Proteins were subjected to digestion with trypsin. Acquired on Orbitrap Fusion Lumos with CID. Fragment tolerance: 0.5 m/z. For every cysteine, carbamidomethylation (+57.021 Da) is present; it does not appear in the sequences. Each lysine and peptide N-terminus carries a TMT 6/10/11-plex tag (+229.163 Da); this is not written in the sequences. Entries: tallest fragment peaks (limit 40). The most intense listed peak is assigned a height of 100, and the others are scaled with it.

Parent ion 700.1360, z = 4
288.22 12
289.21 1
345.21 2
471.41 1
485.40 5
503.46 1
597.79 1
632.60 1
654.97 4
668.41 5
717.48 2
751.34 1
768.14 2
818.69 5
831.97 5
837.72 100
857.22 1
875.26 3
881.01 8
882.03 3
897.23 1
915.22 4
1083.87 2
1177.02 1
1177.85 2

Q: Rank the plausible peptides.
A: DGPLKPQNPEEEKTGSDLR, near certain

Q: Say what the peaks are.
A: {"y2": 288.22, "y14 2+": 915.22, "y18 3+": 818.69, "b1": 345.21, "b5 2+": 485.40, "b8 2+": 654.97, "b17 3+": 837.72, "b18 3+": 875.26, "b7-NH3": 1177.85}